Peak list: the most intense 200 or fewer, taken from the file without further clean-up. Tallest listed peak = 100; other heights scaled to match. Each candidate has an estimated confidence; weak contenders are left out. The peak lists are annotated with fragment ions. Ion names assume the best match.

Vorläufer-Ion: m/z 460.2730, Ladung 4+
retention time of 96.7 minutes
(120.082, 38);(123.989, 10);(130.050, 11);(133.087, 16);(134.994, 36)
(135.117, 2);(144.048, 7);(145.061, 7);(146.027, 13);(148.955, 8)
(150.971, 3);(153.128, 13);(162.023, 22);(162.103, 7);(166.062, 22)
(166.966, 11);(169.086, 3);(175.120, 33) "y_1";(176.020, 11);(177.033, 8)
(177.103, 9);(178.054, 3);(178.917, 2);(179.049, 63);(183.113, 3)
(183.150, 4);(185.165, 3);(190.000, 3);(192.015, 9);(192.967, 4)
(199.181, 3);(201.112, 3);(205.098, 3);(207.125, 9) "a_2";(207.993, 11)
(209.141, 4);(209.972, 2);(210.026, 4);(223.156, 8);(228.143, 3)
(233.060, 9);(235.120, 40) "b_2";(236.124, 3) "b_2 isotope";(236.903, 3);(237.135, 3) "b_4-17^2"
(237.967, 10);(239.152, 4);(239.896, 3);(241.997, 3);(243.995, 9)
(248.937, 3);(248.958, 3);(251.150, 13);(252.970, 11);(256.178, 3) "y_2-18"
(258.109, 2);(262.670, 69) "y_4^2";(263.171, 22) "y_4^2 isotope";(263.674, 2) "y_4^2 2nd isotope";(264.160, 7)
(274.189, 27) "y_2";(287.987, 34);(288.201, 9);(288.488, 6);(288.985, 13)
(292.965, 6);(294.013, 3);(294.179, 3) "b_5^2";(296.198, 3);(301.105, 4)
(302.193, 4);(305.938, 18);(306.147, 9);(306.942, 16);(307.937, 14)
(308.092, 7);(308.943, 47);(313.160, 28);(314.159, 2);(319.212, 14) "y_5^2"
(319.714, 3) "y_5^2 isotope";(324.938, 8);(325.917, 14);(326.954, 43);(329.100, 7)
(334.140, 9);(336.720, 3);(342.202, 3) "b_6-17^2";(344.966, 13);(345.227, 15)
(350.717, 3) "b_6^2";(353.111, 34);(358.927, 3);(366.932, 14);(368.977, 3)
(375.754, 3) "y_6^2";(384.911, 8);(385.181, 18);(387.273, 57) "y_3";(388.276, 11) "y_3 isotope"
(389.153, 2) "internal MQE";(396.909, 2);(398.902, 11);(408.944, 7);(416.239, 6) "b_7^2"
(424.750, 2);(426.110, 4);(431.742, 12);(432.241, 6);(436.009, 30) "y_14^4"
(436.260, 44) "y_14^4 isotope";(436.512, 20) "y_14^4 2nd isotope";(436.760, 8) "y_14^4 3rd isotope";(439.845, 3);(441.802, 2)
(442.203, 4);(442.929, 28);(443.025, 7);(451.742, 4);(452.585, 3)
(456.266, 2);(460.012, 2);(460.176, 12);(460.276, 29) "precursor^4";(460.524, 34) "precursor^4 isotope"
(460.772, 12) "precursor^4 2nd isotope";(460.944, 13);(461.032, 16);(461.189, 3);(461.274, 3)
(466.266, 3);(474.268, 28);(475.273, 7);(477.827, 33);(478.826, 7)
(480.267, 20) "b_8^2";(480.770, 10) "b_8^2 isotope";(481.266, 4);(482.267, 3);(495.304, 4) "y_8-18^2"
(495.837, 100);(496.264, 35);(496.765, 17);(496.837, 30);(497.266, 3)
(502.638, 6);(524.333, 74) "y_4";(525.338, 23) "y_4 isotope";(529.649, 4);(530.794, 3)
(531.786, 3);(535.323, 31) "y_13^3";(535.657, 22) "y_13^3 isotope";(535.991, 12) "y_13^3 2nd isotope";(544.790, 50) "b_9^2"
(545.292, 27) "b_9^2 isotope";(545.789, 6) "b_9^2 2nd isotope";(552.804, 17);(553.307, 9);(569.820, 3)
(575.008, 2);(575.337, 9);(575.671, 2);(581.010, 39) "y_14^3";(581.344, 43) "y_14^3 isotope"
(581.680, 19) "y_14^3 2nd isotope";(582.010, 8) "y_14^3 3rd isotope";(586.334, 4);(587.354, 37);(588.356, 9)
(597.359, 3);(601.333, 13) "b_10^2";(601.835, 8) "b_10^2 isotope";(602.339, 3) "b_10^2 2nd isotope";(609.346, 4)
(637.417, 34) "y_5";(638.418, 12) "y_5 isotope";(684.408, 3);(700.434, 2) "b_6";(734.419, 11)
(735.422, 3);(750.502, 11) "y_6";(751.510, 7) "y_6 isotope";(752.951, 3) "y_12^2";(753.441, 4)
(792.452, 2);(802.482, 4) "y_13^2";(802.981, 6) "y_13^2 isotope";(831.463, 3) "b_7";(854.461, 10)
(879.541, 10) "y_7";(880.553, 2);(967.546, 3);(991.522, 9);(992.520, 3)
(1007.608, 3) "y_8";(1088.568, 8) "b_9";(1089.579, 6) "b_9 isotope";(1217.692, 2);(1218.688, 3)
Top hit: PHVRPIMQELLHIVR
Confidence: firm
Elemental formula: C83H140N26O19S | Monoisotopic mass: 1837.0509 Da | Precursor error: +6.5 ppm | Explained intensity: 41% | Backbone bonds with an ion: 13 of 14 | Precursor neutral mass: 1837.063 Da | Stretches of unproven order: R4-P5

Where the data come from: This sample is of Homo sapiens origin. Recorded for this sample: strain: HEK293; material: cells; method: affinity purification LC-MS/MS, Q Exactive. Proteins were subjected to digestion with trypsin. Note that fragmentation was by HCD.